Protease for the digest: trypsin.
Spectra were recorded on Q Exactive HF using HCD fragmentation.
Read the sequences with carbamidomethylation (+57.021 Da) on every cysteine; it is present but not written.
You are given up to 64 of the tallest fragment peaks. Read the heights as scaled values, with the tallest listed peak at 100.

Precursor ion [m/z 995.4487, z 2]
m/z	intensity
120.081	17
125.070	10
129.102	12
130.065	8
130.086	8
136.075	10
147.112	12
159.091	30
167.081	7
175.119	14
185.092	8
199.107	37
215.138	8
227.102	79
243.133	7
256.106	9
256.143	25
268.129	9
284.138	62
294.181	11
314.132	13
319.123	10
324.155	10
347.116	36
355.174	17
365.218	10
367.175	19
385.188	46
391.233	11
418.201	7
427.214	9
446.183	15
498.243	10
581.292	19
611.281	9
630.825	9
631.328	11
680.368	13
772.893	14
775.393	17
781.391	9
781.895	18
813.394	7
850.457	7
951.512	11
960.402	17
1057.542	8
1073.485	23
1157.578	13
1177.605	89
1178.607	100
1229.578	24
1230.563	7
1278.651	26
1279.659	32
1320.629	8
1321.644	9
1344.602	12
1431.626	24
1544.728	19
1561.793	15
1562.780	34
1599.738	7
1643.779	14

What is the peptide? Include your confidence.
WCVLSDGVLSYYENER
ID confidence: firm

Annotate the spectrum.
175.12: y(1)+
418.20: y(3)+
960.40: y(7)+
1073.49: y(8)+
1229.58: y(10)+
1344.60: y(11)+
1431.63: y(12)+
1544.73: y(13)+
1643.78: y(14)+
347.12: b(2)+
446.18: b(3)+
813.39: y(14)-H2O++
319.12: a(2)+
136.08: imm Y
159.09: imm W
Probable second peptide in the scan: LSPEPWTPETGLVTDAFK, charge 2, m/z 994.50; its peaks: y(1)+ 147.11, y(2)+ 294.18, y(3)+ 365.22, b(4)+ 427.21, y(5)+ 581.29, y(9)+ 951.51, y(11)+ 1177.61, y(12)+ 1278.65, y(14)+ 1561.79